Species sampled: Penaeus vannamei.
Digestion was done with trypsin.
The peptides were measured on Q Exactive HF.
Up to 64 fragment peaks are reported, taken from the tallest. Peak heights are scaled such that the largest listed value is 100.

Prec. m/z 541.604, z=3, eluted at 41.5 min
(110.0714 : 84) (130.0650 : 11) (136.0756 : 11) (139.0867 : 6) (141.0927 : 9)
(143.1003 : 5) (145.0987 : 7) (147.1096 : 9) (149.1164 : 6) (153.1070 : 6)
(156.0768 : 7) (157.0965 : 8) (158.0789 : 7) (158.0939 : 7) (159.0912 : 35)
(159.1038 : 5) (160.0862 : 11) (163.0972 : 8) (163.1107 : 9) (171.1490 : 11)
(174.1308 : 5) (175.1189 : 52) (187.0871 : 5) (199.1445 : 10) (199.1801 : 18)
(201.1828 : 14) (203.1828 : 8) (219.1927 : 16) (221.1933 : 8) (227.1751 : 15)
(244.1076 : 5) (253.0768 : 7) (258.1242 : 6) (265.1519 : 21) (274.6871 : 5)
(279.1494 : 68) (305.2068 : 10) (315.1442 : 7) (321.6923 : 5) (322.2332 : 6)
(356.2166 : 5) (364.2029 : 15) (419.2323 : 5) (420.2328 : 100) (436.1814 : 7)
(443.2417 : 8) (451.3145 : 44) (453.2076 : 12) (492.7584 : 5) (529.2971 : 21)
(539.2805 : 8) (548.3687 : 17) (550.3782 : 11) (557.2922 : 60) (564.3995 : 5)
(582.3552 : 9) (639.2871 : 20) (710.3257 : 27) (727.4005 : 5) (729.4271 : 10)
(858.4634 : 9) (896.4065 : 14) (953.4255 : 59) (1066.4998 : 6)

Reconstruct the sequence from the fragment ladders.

Given a precursor m/z of 541.604 and a charge of 3+, the neutral mass equals 1621.790 Da.

We read the y series from the C-terminus, starting from water plus a proton (19.018):
y1 175.1189: +156.1011 = R
y3 453.2076: +278.0887 = a gap that may be D + Y, or M + M(+15.99) (this step gives no order)
y4 639.2871: +186.0795 = W
y5 710.3257: +71.0386 = A
y6 896.4065: +186.0808 = W
y7 953.4255: +57.0190 = G
y8 1066.4998: +113.0743 = L/I
End of the y ladder to MH+: 556.30 = a gap that may be D + H, after taking off the terminal +304.21 (this step gives no order)

The b series goes from the N-terminus, and its starting value is a proton (1.007):
b1 420.2328: +419.2255 = D with the terminal +304.21
b2 557.2922: +137.0594 = H
b4 727.4005: +170.1083 = a gap that may be A + V, or G + L/I (this step gives no order)

These steps get as far as [iTRAQ8plex]-DHLGWAW[278.0887]R, leaving the gaps open. Each L may be isoleucine.

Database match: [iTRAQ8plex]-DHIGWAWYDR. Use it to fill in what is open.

The gap of 278.0887 is YD, calculated 278.090.
Whole peptide: calculated 1621.794 Da, measured 1621.790.

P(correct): 99%
Fragment annotation: H immonium 110.0714, Y immonium 136.0756, y(1)-NH3 158.0939, W immonium 159.0912, y(1) 175.1189, internal GW 244.1076, internal WA 258.1242, b(2)^2 279.1494, internal GWA 315.1442, b(4)^2 364.2029, b(1) 420.2328, y(3)-NH3 436.1814, y(3) 453.2076, b(6)^2 492.7584, a(2) 529.2971, b(2)-H2O 539.2805, b(2) 557.2922, y(4) 639.2871, y(5) 710.3257, b(4) 727.4005, y(6) 896.4065, y(7) 953.4255, y(8) 1066.4998